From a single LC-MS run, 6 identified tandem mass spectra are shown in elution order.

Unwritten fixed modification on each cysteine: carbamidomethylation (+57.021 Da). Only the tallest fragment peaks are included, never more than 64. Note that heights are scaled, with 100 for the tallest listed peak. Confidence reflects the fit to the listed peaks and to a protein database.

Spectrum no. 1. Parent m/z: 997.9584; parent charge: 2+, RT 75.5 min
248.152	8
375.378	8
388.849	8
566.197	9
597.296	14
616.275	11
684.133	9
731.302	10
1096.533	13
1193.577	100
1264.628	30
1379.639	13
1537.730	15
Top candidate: APSAMSADAPPETPEEAAPR 0.90
PTMs: none; Calculated mass: 1993.9051 Da
Labelled peaks: y11++ (597.296), b7 (616.275), b8 (731.302), y10 (1096.533), y11 (1193.577), y12 (1264.628), y13 (1379.639), y15 (1537.730)

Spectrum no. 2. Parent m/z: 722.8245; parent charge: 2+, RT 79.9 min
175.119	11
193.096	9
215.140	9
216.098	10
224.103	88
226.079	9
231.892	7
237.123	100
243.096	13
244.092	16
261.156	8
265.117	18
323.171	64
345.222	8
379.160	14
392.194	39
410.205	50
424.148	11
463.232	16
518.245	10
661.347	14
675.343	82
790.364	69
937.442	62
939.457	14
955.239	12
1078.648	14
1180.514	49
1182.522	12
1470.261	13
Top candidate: TYNEFDGSLENR 0.90
PTMs: none; Calculated mass: 1443.6266 Da
Labelled peaks: y1 (175.119), int NE-CO (216.098), a2 (237.123), int NE (244.092), b2 (265.117), b3 (379.160), y6 (675.343), y7 (790.364), y8 (937.442), y10 (1180.514)

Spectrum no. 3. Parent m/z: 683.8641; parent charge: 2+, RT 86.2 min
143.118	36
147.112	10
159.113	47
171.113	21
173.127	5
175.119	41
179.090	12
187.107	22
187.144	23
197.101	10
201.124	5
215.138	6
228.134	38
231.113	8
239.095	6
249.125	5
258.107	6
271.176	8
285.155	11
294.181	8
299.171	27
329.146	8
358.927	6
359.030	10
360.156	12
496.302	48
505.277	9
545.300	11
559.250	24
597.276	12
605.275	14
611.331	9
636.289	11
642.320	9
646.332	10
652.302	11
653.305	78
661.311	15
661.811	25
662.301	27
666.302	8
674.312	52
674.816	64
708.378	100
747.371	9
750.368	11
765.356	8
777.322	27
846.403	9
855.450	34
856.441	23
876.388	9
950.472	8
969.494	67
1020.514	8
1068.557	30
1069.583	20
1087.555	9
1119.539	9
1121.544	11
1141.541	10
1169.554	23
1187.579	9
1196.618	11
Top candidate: GIGAVNFPDAHIR 0.99
PTMs: none; Calculated mass: 1365.7153 Da
Labelled peaks: a2 (143.118), b2 (171.113), y1 (175.119), b3 (228.134), y2-NH3 (271.176), int AVN (285.155), b4 (299.171), int FPD (360.156), y4 (496.302), y5 (611.331), b7-NH3 (642.320), y6 (708.378), y7 (855.450), y8 (969.494), y9 (1068.557), y11 (1196.618)

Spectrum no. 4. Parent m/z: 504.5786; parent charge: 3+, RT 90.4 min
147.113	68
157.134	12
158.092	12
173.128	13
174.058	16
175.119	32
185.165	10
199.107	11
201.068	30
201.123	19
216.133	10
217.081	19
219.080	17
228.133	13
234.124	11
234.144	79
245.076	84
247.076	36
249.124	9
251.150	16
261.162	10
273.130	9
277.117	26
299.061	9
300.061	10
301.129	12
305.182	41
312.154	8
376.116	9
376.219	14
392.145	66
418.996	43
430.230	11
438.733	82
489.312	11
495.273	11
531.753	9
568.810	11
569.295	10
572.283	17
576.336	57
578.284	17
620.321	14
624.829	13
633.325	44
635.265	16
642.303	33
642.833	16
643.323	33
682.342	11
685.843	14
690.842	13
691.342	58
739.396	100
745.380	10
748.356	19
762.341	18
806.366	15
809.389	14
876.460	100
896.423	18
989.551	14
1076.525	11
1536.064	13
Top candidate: MDEFIHYSIAASK 0.99
PTMs: none; Calculated mass: 1510.7126 Da
Labelled peaks: y1 (147.113), int SI-CO (173.128), int SI (201.123), y2-H2O (216.133), int DE-CO (217.081), a2 (219.080), y2 (234.144), int DE (245.076), b2 (247.076), int EF-CO (249.124), int IH (251.150), int FI (261.162), int EF (277.117), int HY (301.129), y3 (305.182), b3 (376.116), y4 (376.219), int DEF (392.145), y8++ (438.733), y5 (489.312), y9++ (495.273), y10++ (568.810), y6 (576.336), y11++ (633.325), y12-NH3++ (682.342), y12++ (690.842), y7 (739.396), y8 (876.460), y9 (989.551)

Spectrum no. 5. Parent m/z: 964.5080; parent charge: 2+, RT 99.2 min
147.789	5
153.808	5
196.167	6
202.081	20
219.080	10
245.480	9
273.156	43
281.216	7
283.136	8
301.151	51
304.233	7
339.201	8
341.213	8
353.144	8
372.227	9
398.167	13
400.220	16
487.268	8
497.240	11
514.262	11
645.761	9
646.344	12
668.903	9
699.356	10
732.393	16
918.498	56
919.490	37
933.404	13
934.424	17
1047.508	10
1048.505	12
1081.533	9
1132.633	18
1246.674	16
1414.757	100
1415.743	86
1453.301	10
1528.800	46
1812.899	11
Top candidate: SGGVVNPANTISVQDLQTK 0.90
PTMs: none; Calculated mass: 1927.0011 Da
Labelled peaks: b3 (202.081), a4 (273.156), b4-H2O (283.136), b4 (301.151), a5 (372.227), b5 (400.220), b6-NH3 (497.240), b6 (514.262), y13-NH3++ (699.356), y6 (732.393), y8 (918.498), y10 (1132.633), y11 (1246.674), y13 (1414.757), y14 (1528.800)

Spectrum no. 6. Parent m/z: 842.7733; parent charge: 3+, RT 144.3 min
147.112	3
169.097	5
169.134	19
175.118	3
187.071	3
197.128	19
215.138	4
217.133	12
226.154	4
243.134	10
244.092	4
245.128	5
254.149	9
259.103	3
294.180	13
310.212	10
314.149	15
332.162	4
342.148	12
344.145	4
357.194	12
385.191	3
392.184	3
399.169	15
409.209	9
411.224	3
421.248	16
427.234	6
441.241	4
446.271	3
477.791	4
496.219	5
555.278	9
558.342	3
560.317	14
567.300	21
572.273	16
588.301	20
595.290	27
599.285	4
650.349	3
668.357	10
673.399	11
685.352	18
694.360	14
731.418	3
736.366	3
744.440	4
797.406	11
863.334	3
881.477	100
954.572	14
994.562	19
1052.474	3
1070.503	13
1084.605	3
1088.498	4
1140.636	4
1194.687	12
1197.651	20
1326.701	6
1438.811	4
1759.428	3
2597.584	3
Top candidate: GTIEATLEGSEPFSLLPVLYDFK 0.90
PTMs: none; Calculated mass: 2525.2941 Da
Labelled peaks: y1 (147.112), b3-H2O (254.149), y2 (294.180), int LPV (310.212), int PFS-H2O (314.149), int PFS (332.162), y3-NH3 (392.184), y3 (409.209), y7++ (441.241), b6-H2O (555.278), y4 (572.273), int PVLYD (588.301), b7-H2O (668.357), y5 (685.352), b8-H2O (797.406), y7 (881.477), y8 (994.562), b11-H2O (1070.503), b11 (1088.498), y10 (1194.687), y12 (1438.811)

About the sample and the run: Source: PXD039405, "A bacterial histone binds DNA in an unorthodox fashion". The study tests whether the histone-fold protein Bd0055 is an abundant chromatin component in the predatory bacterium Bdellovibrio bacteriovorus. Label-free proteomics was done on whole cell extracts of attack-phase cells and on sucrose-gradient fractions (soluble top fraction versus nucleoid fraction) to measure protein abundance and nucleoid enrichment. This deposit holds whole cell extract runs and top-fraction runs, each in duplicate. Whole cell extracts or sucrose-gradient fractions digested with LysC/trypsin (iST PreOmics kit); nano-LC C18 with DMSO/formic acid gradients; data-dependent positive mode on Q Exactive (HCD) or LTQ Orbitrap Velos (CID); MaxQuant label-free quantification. The digesting enzyme was trypsin. Fragmentation | HCD.